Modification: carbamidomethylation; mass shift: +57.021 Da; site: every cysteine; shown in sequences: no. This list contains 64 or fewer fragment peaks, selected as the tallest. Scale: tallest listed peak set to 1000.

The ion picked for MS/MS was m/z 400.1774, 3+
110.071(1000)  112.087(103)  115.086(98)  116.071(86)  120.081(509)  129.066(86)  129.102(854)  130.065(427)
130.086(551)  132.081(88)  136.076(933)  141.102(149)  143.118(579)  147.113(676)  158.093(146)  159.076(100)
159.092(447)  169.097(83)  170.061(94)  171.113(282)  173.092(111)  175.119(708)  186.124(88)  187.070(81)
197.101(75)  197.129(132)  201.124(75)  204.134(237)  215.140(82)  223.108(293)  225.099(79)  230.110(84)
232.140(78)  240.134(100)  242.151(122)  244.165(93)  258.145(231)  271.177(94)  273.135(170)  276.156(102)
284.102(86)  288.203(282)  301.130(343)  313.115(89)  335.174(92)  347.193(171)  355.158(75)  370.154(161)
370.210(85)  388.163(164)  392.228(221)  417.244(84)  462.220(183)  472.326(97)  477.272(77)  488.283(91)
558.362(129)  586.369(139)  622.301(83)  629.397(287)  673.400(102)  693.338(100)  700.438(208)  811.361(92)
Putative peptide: SYHYWDAEK
How sure: 99%
Alternatives: none
Mods: none
Elemental formula: C56H71N13O17
Explained intensity: 43%
Protein: Aspartate aminotransferase (GOT1, A0A5F9CJY4)
Species: Oryctolagus cuniculus
Residues the ladder does not order: S1-H3, Y4-W5
Peak identities:
110.071	imm(H)
129.102	y1-H2O
130.086	y1-NH3
136.076	imm(Y)
147.113	y1
159.092	imm(W)
223.108	a2
258.145	y2-H2O
276.156	y2
347.193	y3
370.154	b3-H2O
388.163	b3
462.220	y4
811.361	y6
Looks chimeric with: VAAGLQIK, charge 2, m/z 400.26; its peaks: b2 171.113, b3 242.151, y5 558.362, y6 629.397, y7 700.438

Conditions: The sample analysed here came from Oryctolagus cuniculus. Sample conditions: material: brain-derived extracellular vesicles. The protease here was trypsin. MS used: Orbitrap Exploris 240.